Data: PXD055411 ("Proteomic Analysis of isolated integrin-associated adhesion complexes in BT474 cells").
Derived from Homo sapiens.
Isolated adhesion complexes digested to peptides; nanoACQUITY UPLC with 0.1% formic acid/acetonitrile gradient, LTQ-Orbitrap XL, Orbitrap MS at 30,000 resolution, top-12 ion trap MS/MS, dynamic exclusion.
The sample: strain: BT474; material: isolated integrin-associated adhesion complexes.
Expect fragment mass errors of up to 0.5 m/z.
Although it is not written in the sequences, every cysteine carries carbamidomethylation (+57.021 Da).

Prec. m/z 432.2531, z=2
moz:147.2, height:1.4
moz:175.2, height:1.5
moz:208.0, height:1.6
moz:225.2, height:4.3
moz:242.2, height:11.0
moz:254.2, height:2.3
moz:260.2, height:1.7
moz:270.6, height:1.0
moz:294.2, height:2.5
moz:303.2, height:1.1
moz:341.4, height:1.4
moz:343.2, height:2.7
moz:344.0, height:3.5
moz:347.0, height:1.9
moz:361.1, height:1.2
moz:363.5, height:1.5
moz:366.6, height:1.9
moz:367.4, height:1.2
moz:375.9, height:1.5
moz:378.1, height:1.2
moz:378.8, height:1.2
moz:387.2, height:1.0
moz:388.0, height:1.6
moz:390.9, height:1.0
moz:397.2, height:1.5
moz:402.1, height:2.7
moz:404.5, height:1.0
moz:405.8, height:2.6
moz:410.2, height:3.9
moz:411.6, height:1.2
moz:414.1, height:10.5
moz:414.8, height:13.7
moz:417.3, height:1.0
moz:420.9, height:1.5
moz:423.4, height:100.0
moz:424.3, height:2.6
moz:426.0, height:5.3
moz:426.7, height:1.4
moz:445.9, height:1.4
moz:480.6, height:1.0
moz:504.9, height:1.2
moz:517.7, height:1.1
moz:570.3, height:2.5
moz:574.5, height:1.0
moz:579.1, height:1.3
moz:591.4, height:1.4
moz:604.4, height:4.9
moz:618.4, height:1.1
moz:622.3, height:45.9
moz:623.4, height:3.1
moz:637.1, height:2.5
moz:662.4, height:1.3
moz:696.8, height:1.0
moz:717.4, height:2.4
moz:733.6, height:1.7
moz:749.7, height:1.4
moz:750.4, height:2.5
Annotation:
294.2 → y2 +FK
622.3 → y5 +TQV
750.4 → y6 +Q
242.2 → b2 +LQ
343.2 → b3 +T
570.3 → b5 +QV
717.4 → b6 +F
604.4 → y5-H2O
225.2 → b2-NH3
423.4 → p-H2O 2+
623.4 → y5 isotope
Peptide call: LQTQVFK
Certainty: low
Close rivals: none in contention